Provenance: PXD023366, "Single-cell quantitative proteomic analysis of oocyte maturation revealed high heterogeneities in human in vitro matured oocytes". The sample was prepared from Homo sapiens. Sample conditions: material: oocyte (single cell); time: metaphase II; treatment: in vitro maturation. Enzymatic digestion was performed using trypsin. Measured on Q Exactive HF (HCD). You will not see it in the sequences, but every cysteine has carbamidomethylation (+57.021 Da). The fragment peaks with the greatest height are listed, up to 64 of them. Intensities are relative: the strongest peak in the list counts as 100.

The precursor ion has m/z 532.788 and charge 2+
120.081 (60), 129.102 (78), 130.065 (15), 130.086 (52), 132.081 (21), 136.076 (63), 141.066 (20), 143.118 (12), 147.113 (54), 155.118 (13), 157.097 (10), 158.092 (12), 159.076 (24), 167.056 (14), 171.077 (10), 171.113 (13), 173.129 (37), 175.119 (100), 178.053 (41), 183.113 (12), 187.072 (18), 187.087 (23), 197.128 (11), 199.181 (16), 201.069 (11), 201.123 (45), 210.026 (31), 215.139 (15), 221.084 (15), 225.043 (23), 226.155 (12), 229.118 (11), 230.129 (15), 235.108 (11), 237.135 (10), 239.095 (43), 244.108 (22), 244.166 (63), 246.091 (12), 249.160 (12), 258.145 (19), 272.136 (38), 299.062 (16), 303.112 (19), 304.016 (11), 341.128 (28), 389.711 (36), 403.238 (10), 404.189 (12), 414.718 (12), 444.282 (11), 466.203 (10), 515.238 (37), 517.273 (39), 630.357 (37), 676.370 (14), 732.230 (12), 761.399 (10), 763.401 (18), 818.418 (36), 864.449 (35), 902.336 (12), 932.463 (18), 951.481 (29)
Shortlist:
  LSTSTMSLPK | 99%
Formula: C45H81N11O16S; Cleavages seen: 7 of 9; Order not shown by the fragments: T5-M6, S7-L8
Interpreted peaks: [(129.102, "y1-H2O+"), (244.166, "y2+"), (147.113, "y1+"), (130.086, "y1-NH3+"), (201.123, "b2+"), (173.129, "a2+"), (864.449, "y8+"), (951.481, "y9+"), (763.401, "y7+"), (676.370, "y6+"), (183.113, "b2-H2O+"), (226.155, "y2-H2O+"), (444.282, "y4+")]